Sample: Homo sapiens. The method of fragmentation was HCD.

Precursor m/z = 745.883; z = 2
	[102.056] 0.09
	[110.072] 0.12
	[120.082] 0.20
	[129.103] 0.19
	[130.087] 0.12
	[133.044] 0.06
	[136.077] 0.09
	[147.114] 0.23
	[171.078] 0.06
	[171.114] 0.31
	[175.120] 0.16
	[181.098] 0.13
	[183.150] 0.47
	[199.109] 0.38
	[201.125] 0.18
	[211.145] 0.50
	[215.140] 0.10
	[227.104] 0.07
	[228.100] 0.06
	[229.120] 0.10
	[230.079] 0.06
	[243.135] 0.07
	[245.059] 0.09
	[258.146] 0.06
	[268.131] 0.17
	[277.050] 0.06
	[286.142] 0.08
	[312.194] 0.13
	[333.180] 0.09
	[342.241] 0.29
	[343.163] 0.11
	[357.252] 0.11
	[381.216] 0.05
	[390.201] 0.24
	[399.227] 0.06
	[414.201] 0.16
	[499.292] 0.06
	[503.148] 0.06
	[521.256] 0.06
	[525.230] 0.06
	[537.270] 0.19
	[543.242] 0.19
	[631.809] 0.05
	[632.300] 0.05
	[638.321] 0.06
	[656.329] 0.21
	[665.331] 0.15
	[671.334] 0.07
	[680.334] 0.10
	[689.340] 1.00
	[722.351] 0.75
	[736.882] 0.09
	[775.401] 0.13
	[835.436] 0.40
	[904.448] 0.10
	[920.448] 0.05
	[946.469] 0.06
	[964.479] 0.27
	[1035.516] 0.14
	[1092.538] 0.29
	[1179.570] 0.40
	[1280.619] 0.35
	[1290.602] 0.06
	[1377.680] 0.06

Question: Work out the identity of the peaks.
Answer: y1 +K (147.114), y3 +GE (333.180), y4 +G (390.201), y5 +F (537.270), y7 +GA (665.331), y8 +G (722.351), y9 +I (835.436), y10 +E (964.479), y11 +A (1035.516), y12 +G (1092.538), y13 +S (1179.570), y14 +T (1280.619), y15 +P (1377.680), y15^2 (689.340), b2 +IP (211.145), b3 +T (312.194), b4 +S (399.227), b7 +GAE (656.329), y1-H2O (129.103), y1-NH3 (130.087), y2-H2O (258.146), y10-H2O (946.469), y14-H2O^2 (631.809), y14-NH3^2 (632.300), y15-H2O^2 (680.334), b4-H2O (381.216), b7-H2O (638.321), a2 (183.150), prec-H2O^2 (736.882), int(IG) (171.114), int(PT-H2O) (181.098), int(PT) (199.109), int(EI-CO) (215.140), int(EI) (243.135), int(PTS-H2O) (268.131), int(PTS) (286.142), int(PTSG) (343.163), int(PTSGA) (414.201), int(PTSGAE) (543.242), imm E (102.056), imm F (120.082)

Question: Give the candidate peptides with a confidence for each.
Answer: IPTSGAEIGGAFGGEK
Certainty: very high
Other contenders: n/a

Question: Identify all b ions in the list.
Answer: b2, b3, b4 and b7.

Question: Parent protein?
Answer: Alpha-aminoadipic semialdehyde dehydrogenase (ALDH7A1, P49419), residues 485 to 500.

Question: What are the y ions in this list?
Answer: y1, y3, y4, y5, y7, y8, y9, y10, y11, y12, y13, y14 and y15.